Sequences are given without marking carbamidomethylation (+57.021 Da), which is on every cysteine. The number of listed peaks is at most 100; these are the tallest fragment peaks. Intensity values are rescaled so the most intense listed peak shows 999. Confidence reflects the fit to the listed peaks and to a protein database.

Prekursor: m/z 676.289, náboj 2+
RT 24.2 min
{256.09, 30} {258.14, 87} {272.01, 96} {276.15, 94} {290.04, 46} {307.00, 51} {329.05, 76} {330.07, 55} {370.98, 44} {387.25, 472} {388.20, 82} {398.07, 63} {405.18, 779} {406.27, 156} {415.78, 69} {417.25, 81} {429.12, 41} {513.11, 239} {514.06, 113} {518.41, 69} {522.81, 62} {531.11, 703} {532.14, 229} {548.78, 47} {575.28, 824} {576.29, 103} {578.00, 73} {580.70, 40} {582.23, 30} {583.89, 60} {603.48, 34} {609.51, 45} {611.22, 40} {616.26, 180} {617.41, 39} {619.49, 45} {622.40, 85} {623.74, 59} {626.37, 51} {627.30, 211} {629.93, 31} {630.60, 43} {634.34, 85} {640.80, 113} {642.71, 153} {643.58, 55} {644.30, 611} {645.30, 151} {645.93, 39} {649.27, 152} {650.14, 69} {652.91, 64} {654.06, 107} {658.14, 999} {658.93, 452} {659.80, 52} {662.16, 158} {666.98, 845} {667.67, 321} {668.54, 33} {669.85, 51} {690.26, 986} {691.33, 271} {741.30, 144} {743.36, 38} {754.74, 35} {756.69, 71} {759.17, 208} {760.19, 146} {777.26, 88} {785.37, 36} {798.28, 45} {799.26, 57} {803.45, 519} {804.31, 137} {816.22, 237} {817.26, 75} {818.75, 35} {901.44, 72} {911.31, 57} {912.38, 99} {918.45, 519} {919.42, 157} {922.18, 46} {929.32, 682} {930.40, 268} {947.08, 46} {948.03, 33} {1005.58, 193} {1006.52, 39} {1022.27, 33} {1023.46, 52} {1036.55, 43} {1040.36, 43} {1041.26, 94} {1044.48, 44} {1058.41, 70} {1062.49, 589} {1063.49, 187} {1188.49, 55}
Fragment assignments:
  276.15 y2 +EK
  405.18 y3 +E
  518.41 y4 +I
  575.28 y5 +G
  690.26 y6 +D
  803.45 y7 +L
  918.45 y8 +D
  1005.58 y9 +S
  1062.49 y10 +G
  290.04 b2 +EC
  662.16 b6
  777.26 b7 +D
  258.14 y2-H2O
  785.37 y7-H2O
  901.44 y8-NH3
  1044.48 y10-H2O
  272.01 b2-H2O
  329.05 b3-H2O
  531.11 b5-H2O
  644.30 b6-H2O
  759.17 b7-H2O
  816.22 b8-H2O
  929.32 b9-H2O
  1058.41 b10-H2O
  666.98 precursor-H2O++
  406.27 y3 isotope
  532.14 b5-H2O isotope
  576.29 y5 isotope
  645.30 b6-H2O isotope
  691.33 y6 isotope
  804.31 y7 isotope
  817.26 b8-H2O isotope
  919.42 y8 isotope
  930.40 b9-H2O isotope
  1006.52 y9 isotope
  1063.49 y10 isotope
Top candidate: ECGSDLDGIEEK [confident]
Mods: only the fixed ones
Elemental formula: C53H86N14O25S
Calculated mass: 1350.5609 Da
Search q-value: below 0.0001
Species: Eubacterium limosum
Measured neutral mass: 1350.563 Da
Order not shown by the fragments: E1-C2, E11-K12

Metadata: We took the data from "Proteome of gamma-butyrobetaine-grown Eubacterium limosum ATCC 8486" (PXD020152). The sample is from Eubacterium limosum. Experimental condition: strain: ATCC 8486; genome: CP019962.1; material: cells; treatment: gamma-butyrobetaine as growth substrate; dose: 50 mM; medium: defined anaerobic low salt medium. Proteolytic enzyme: trypsin. Analysis was carried out on Orbitrap Fusion. The fragment scans are low resolution (about ±0.5 m/z).